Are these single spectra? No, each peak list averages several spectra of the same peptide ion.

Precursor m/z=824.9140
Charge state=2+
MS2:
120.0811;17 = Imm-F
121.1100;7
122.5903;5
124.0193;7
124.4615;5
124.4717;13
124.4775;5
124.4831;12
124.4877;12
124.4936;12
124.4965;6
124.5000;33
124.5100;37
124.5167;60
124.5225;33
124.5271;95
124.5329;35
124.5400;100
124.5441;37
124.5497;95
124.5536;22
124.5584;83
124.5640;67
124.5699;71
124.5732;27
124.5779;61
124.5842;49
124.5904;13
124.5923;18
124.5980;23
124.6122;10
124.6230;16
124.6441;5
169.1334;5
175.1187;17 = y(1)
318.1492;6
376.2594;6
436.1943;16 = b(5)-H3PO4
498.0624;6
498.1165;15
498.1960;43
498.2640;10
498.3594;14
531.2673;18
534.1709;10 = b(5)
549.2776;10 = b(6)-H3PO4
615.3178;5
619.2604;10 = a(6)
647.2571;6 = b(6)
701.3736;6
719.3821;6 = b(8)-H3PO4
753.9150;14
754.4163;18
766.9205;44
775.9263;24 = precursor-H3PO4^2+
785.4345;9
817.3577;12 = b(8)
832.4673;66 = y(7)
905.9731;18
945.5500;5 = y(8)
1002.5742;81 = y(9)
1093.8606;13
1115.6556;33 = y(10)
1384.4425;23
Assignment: GGTT[+79.9663]HLGLPVFNTVR (65%); else GGT[+79.9663]THLGLPVFNTVR (25%)
Localization is not certain.
From protein: Succinate--CoA ligase [ADP-forming] subunit alpha (sucD, P0AGE9); Residues: 44-58; Taxon: Escherichia coli

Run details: Sample: Escherichia coli. How were the ions fragmented? By HCD.